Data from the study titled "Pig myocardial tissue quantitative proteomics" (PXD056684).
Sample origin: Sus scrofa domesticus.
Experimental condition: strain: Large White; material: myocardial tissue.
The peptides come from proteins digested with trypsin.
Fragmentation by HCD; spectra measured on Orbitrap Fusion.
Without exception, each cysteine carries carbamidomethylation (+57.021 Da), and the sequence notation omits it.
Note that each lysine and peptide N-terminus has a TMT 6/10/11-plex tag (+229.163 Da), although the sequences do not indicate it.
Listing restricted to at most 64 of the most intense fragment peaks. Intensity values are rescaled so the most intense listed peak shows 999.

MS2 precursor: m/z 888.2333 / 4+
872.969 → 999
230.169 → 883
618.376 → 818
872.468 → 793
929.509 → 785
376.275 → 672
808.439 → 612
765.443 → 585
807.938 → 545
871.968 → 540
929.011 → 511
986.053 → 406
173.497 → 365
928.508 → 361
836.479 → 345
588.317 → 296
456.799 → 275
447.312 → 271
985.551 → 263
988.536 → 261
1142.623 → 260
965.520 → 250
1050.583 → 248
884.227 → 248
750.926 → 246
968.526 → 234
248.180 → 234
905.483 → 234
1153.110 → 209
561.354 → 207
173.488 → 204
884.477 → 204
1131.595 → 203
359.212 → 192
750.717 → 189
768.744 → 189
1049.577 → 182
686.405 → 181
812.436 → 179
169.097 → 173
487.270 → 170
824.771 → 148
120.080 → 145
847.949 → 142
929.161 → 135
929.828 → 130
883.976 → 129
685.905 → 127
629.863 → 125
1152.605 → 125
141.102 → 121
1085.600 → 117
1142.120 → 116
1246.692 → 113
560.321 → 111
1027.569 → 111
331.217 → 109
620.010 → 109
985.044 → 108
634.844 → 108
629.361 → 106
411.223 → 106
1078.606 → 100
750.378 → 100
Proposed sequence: unassigned
Neutral mass: 3548.904 Da